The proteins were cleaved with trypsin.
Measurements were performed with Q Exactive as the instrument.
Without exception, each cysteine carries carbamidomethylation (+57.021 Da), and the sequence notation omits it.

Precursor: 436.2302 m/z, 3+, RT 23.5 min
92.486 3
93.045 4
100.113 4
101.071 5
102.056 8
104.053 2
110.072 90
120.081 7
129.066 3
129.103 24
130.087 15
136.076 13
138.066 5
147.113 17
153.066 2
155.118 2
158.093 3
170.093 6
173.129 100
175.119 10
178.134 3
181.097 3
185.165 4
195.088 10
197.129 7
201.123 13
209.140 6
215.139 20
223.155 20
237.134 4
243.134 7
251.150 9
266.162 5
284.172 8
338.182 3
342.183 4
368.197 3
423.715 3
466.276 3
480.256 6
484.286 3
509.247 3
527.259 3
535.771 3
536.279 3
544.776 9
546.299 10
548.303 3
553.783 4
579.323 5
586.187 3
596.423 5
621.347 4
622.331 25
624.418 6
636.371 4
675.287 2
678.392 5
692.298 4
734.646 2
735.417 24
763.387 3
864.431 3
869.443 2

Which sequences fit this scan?
SLELENHSLHK
How sure: 99%

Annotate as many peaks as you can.
102.06	Imm-E
110.07	Imm-H
129.10	y1-H2O
130.09	y1-NH3
147.11	y1
173.13	a2
201.12	b2
215.14	int LE-CO
223.16	int LH-CO
243.13	int LE
251.15	int LH
266.16	y2-H2O
284.17	y2
338.18	int HSL
368.20	y6++
423.72	y7-H2O++
466.28	y4-H2O
480.26	y8-H2O++
484.29	y4
544.78	y9-H2O++
553.78	y9++
621.35	y5
864.43	y7

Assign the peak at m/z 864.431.
The m/z 864.431 peak is y7, meaning the last 7 residues (ENHSLHK), charge 1+.

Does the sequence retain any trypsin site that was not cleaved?
There are none.

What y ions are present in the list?
y1, y2, y4, y5, y6, y7 and y9.